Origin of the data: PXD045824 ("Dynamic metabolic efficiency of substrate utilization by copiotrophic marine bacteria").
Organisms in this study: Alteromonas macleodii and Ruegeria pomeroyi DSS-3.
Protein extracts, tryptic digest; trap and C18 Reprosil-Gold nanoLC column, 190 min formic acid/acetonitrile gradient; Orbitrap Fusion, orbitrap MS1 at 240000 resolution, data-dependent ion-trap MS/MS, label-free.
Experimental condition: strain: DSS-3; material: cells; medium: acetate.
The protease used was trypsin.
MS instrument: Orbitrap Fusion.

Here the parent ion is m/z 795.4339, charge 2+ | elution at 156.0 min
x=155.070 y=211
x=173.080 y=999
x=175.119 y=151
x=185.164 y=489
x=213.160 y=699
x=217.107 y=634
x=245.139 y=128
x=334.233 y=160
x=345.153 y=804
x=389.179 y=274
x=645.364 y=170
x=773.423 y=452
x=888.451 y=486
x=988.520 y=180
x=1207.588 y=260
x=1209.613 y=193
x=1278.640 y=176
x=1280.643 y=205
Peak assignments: 175.12: y1 +R, 645.36: y7, 773.42: y8 +Q, 888.45: y9 +D, 1278.64: y13, 213.16: b2 +LV, 185.16: a2
Sequence: LVVAGYVDQGGSGIVR - 90%
Formula: C70H116N20O22; Calculated mass: 1588.8573 Da; Precursor mass error: -2.6 ppm; Bond coverage: 6 of 15; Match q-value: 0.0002; Taxon: Ruegeria pomeroyi; Precursor neutral mass: 1588.853 Da